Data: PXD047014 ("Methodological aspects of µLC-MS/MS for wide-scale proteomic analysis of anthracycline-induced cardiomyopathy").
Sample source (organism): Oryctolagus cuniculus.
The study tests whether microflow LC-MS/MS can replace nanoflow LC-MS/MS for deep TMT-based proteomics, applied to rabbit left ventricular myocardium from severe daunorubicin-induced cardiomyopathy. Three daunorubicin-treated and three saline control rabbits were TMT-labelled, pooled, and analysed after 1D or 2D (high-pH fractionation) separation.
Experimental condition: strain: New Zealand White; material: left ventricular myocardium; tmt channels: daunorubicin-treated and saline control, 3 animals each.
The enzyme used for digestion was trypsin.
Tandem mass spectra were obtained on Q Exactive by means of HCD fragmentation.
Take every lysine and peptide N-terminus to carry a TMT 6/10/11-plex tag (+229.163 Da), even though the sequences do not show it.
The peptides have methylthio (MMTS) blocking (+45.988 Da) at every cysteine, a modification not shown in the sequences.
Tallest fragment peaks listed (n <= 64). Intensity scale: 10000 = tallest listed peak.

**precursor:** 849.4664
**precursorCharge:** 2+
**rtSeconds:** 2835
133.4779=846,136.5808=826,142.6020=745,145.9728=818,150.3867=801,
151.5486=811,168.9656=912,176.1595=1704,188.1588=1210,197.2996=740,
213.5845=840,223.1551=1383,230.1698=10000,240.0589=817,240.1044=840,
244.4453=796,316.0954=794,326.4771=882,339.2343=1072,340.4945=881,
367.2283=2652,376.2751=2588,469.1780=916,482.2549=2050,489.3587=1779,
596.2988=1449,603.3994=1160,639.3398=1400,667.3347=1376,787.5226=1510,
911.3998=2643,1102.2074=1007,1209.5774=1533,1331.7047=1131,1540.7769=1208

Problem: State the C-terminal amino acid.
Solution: That is lysine (K).

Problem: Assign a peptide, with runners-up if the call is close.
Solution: HDNAEDALNLK
P(correct): 0.99
Other contenders: none

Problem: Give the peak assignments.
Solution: 230.1698 = cleaved tag; 339.2343 = a1; 367.2283 = b1; 376.2751 = y1; 482.2549 = b2; 489.3587 = y2; 596.2988 = b3; 603.3994 = y3; 639.3398 = a4; 667.3347 = b4; 787.5226 = y5; 911.3998 = b6; 1209.5774 = b9; 1331.7047 = y10

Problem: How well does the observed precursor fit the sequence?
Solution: With a calculated m/z of 849.4648, the error comes to +1.9 ppm.

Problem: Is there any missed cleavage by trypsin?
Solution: No.

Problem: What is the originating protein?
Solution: Leucine-rich PPR motif-containing protein, mitochondrial (LRPPRC, G1T8M9), residues 788 to 798.